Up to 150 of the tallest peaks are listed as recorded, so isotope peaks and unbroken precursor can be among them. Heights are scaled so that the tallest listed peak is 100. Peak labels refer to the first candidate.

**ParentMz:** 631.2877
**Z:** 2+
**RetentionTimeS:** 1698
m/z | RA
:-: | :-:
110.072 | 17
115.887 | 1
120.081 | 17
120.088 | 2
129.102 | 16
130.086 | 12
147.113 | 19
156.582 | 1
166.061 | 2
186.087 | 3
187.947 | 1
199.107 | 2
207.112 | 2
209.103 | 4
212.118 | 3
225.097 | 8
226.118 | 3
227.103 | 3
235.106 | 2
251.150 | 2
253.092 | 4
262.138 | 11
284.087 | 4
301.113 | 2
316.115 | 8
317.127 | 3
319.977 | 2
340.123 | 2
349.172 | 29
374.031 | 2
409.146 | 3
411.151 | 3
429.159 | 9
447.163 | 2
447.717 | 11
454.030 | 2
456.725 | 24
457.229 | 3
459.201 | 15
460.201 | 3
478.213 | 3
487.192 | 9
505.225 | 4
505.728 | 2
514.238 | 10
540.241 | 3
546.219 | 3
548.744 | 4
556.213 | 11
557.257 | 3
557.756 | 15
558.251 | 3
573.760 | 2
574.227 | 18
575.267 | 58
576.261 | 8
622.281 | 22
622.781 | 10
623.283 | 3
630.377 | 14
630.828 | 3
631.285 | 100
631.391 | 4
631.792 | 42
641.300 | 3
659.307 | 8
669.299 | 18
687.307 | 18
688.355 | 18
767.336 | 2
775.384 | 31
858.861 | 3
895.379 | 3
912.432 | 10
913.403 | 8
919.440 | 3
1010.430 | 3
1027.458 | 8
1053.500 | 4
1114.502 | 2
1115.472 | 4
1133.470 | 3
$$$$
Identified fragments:
  147.113 y(1) +K
  262.138 y(2) +D
  349.172 y(3) +S
  478.213 y(4) +E
  575.267 y(5) +P
  688.355 y(6) +L
  775.384 y(7) +S
  912.432 y(8) +H
  456.725 y(8)^2+
  1027.458 y(9) +D
  514.238 y(9)^2+
  1114.502 y(10) +S
  557.756 y(10)^2+
  235.106 b(2) +FS
  487.192 b(4) +DH
  574.227 b(5) +S
  687.307 b(6) +L
  913.403 b(8) +PE
  1115.472 b(10) +SD
  129.102 y(1)-H2O
  130.086 y(1)-NH3
  460.201 y(4)-H2O
  557.257 y(5)-H2O
  447.717 y(8)-H2O^2+
  1010.430 y(9)-NH3
  505.225 y(9)-H2O^2+
  548.744 y(10)-H2O^2+
  556.213 b(5)-H2O
  669.299 b(6)-H2O
  895.379 b(8)-H2O
  207.112 a(2)
  459.201 a(4)
  622.281 parent-H2O^2+
  631.285 parent^2+
  199.107 int(PE-CO)
  225.097 int(HS)
  227.103 int(PE)
  253.092 int(DH)
  340.123 int(SDH)
  429.159 int(PESD)
  110.072 immonium H
  120.081 immonium F
  457.229 y(8)^2+ iso1
  505.728 y(9)-H2O^2+ iso1
  622.781 parent-H2O^2+ iso1
  623.283 parent-H2O^2+ iso2
  631.792 parent^2+ iso1
Candidate peptides:
  FSDHSLPESDK (prob. 0.99)
Elemental formula: C54H80N14O21
Calculated mass: 1260.5622 Da
Mass error: -1.1 ppm
Matched intensity: 85%
Cleavages seen: 10 of 10
Organism: Homo sapiens
Residues whose order the peaks leave open: none

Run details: Species sampled: Homo sapiens. Fragmentation mode: HCD.